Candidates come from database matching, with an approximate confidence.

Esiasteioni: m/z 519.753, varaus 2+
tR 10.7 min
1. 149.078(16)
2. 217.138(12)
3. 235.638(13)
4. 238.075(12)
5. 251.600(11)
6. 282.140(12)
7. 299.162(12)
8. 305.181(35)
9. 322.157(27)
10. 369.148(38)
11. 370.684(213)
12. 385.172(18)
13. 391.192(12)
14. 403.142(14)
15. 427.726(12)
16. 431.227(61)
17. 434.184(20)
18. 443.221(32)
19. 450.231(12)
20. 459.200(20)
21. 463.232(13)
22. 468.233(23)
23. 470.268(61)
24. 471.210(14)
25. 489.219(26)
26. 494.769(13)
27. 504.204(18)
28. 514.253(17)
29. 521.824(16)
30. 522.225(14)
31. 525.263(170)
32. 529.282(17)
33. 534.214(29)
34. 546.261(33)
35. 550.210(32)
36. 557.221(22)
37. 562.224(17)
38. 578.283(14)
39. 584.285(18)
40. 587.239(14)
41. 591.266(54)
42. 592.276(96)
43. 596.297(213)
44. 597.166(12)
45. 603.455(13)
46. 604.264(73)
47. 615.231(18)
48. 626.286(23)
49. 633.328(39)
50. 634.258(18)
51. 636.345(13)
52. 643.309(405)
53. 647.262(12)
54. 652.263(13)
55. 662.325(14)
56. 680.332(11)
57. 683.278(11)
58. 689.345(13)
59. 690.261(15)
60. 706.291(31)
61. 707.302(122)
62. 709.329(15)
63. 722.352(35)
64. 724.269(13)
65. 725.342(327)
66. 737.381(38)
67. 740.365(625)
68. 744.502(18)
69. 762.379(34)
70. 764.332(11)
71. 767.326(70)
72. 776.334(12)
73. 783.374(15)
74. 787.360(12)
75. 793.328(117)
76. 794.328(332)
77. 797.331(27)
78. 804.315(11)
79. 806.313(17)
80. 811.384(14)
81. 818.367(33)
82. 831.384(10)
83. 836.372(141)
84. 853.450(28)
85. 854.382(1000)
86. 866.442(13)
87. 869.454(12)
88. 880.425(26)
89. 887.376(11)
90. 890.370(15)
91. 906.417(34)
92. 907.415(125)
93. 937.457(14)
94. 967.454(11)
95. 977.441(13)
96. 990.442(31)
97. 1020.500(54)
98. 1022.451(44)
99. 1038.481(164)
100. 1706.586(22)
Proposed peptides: {"ALEEYQASK": 0.99}
Theoretical neutral mass: 1037.5029 Da
Protein: Stress-response A/B barrel domain-containing protein (PDIGIT_LOCUS7977, A0A9W4UFC2)
Protein positions: 71-79
Observed mass: 1037.491 Da
Ions assigned: 305.181: y3, 443.221: b4, 550.210: internal-EEYQ, 578.283: y5-H2O, 596.297: y5, 725.342: y6, 787.360: b7-H2O, 836.372: y7-H2O, 854.382: y7, 967.454: y8
Likely co-fragmented peptide: MLSDAETDR [z=2] - 391.192: y3, 591.266: y5, 647.262: b6, 706.291: y6, 793.328: y7

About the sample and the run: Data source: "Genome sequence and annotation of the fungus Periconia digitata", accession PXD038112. Organism of origin: Periconia digitata. Mycelium ground in liquid nitrogen, sequential Tris/NaCl/urea/guanidine extraction, reduction, alkylation, trypsin digestion, C18 cleanup; nanoUHPLC timsTOF Pro PASEF DDA, Aurora C18 column, 57 min gradient. Sample conditions: strain: Y3 (CNCM I-4278); material: mycelium. Enzyme used for proteolysis: trypsin. Source instrument: timsTOF Pro.